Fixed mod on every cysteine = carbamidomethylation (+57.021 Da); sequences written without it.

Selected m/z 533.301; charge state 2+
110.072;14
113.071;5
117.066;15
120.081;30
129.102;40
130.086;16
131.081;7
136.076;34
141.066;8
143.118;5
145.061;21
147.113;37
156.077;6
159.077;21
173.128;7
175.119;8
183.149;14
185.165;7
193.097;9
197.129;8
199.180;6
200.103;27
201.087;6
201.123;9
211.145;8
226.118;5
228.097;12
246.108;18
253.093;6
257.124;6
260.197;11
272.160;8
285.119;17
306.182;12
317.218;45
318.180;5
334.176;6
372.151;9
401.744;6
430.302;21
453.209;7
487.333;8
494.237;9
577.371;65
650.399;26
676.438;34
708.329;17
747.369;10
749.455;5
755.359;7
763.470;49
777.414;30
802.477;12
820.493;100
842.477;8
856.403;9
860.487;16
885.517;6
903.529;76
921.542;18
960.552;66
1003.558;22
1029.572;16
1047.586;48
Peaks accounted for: 147.113 y1 +K, 260.197 y2 +L, 317.218 y3 +G, 430.302 y4 +L, 577.371 y5 +F, 676.438 y6 +V, 763.470 y7 +S, 820.493 y8 +G, 921.542 y9 +T, 145.061 b2 +SG, 246.108 b3 +T, 129.102 y1-H2O, 130.086 y1-NH3, 802.477 y8-H2O, 401.744 y8-H2O 2+, 903.529 y9-H2O, 960.552 y10-H2O, 228.097 b3-H2O, 285.119 b4-H2O, 372.151 b5-H2O, 117.066 a2, 131.081 internal GT-CO, 141.066 internal GT-H2O, 159.077 internal GT, 318.180 internal FLG, 334.176 internal SVF, 120.081 F immonium
Top hit: SGTGSVFLGLK (very strong, 99%)
Mods: none | Elemental formula: C48H80N12O15 | Matched intensity: 63% | Backbone bonds with an ion: 9 of 10 | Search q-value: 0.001 | From protein: Aspartate aminotransferase (NEMVEDRAFT_v1g246662, A7SPW2) | Location: 111-121 | Organism: Nematostella vectensis | Residues the ladder does not order: S1-G2

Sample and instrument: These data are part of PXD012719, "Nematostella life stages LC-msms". Organism of origin: Nematostella vectensis. The proteins were cleaved with trypsin. Data acquired on Q Exactive. The software merged each recognised isotope cluster into one peak at charge 1.